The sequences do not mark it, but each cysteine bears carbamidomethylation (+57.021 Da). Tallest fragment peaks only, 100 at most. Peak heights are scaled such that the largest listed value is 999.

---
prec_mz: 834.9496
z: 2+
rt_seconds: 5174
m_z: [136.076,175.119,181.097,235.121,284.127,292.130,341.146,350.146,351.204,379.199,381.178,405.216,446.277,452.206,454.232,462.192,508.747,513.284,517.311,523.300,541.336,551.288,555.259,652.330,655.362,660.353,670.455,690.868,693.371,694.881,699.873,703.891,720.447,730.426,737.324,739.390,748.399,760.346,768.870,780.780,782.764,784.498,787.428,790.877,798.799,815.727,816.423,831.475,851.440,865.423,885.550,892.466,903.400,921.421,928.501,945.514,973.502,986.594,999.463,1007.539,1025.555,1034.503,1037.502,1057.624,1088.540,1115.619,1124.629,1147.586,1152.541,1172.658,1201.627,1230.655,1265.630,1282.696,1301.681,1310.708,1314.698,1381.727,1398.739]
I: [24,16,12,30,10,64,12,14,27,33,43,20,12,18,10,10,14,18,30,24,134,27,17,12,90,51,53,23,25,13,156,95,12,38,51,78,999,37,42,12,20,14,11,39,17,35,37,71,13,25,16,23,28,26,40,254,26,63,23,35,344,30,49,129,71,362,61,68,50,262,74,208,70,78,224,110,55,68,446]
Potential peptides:
* YVPHDATTNPSLLLK [0.90]
Elemental formula: C76H121N19O23
Monoisotopic mass: 1667.8883 Da
Error: -2.2 ppm
Share of listed intensity explained: 13%
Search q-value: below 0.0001
Measured neutral mass: 1667.885 Da
Explained peaks: 1172.658 [y11], 1057.624 [y10], 703.891 [y13++], 655.362 [y12++], 986.594 [y9], 670.455 [y6], 136.076 [Y immonium], 999.463 [b9], 885.550 [y8], 784.498 [y7], 694.881 [y13-H2O++]
Probably mixed in: ATPPADGINTNVAASLR/2 at m/z 834.44, with 175.119 [y1], 446.277 [y4], 517.311 [y5], 730.426 [y7], 831.475 [y8], 945.514 [y9], 1115.619 [y11], 1230.655 [y12], 1301.681 [y13], 1398.739 [y14]

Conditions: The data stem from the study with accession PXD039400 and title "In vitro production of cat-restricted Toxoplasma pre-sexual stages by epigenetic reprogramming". Species in the dataset: Homo sapiens and Toxoplasma gondii RH. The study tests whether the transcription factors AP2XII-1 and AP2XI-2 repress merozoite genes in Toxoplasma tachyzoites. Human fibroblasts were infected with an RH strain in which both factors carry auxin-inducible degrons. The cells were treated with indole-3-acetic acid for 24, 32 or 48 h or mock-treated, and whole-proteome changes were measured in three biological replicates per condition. The sample: strain: RH AP2XII-1 mAID / AP2XI-2 mAID; material: infected human foreskin fibroblast cells; genotype: AP2XII-1 and AP2XI-2 conditional double knockdown (auxin-inducible degron); treatment: indole-3-acetic acid (AP2 depletion); time: 48 h; medium: DMEM with 10% fetal bovine serum. Protein digestion was performed with trypsin. MS used: Q Exactive HF.